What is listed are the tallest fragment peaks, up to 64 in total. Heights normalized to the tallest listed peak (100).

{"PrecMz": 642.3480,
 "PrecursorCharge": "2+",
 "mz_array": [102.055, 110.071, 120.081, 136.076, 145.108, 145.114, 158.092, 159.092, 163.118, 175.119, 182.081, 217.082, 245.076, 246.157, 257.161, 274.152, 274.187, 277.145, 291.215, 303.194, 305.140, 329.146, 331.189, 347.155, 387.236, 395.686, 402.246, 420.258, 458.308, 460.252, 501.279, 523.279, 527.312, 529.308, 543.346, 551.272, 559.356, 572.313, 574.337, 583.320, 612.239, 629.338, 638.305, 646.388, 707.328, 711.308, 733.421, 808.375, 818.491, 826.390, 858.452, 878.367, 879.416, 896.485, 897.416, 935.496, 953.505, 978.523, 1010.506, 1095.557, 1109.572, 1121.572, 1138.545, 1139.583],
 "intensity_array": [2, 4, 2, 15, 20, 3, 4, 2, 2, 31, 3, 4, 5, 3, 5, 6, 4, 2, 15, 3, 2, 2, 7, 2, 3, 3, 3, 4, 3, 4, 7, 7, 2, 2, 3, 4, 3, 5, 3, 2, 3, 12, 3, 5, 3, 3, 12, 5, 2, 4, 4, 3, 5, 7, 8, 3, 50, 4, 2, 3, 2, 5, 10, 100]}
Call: (+144.10)-WGYSSTAIVR
ID confidence: 99%
PTMs: an iTRAQ 4-plex tag on the N-terminus
Chemical formula: C56[13C]3H90N15[15N]O16
Precursor error: +1.8 ppm
Matched intensity: 47%
From protein: Lysosomal alpha-glucosidase (Gaa, P70699)
Protein positions: 376-385
Taxon: Mus musculus
Measured neutral mass: 1282.681 Da
Matched peaks:
175.119: y1
274.187: y2
458.308: y4
559.356: y5
646.388: y6
733.421: y7
896.485: y8
953.505: y9
331.189: b1
551.272: b3
638.305: b4
826.390: b6
897.416: b7
1010.506: b8
1109.572: b9
158.092: y1-NH3
257.161: y2-NH3
935.496: y9-H2O
707.328: b5-H2O
808.375: b6-H2O
879.416: b7-H2O
303.194: a1
523.279: a3
347.155: internal SSTA
136.076: immonium Y
159.092: immonium W
145.108: intact tag

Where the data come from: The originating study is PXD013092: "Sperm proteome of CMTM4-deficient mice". The origin of the sample is Mus musculus. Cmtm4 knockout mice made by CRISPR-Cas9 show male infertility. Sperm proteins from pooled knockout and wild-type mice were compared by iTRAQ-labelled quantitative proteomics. The sample: material: sperm; itraq mix: Cmtm4 knockout and wild type. The enzyme used for digestion was trypsin. For these measurements the instrument was Q Exactive.